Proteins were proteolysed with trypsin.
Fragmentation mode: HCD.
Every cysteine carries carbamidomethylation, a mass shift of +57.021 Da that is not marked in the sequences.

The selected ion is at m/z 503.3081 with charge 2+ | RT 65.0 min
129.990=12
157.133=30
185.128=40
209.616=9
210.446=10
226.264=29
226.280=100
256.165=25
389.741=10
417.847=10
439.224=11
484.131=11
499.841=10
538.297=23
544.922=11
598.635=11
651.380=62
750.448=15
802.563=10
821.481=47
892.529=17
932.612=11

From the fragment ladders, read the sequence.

Precursor (2+) at m/z 503.3081: neutral mass 1004.602 Da.

Reading from the C-terminal end, the y series starts at water plus a proton (19.018):
y(n) 439.224: +420.206 = an open gap
y(n) 538.297: +99.073 = V
y(n) 651.380: +113.083 = L/I
y(n) 750.448: +99.068 = V
y(n) 821.481: +71.033 = A
y(n) 892.529: +71.048 = A
From the end of the y ladder to the whole peptide (MH+): 113.08 = L/I

b series | from N-terminus | start H+ (1.007):
b2 185.128: +184.121 = a gap that fits A + L/I (order open)
b3 256.165: +71.037 = A

These steps get as far as LAAVLV[420.206], leaving the gaps open. Mass does not tell L from I, so L stands for either.

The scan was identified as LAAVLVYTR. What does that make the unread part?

- YTR: calculated 420.212, observed 420.206
Whole peptide: calculated 1004.602 Da, measured 1004.602.

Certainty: 0.99
Explained peaks:
a2 157.133
b2 185.128
b3 256.165
y3 439.224
y4 538.297
y5 651.380
y6 750.448
y7 821.481
y8 892.529